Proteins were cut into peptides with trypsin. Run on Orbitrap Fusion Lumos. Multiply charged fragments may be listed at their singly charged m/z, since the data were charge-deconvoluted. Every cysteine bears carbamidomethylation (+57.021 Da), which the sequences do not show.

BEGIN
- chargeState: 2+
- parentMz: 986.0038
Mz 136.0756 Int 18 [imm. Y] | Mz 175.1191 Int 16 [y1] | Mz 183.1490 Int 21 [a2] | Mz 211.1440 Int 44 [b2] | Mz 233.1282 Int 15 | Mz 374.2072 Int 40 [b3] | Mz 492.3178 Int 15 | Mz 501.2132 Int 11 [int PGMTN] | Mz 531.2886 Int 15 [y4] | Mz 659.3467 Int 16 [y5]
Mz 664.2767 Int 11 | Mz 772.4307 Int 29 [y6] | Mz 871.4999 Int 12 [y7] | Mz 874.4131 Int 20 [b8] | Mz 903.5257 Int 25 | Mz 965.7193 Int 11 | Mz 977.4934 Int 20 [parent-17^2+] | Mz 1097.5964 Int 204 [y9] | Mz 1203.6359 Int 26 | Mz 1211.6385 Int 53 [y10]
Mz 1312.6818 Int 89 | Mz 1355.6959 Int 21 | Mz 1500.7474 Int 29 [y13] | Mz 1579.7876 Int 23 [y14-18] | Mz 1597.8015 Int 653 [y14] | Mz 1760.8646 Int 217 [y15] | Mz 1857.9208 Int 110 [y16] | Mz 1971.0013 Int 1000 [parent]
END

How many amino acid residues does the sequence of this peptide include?
Number of residues: 17.

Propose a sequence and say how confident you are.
{"IPYPGMTNPEVIQNLER": 0.99}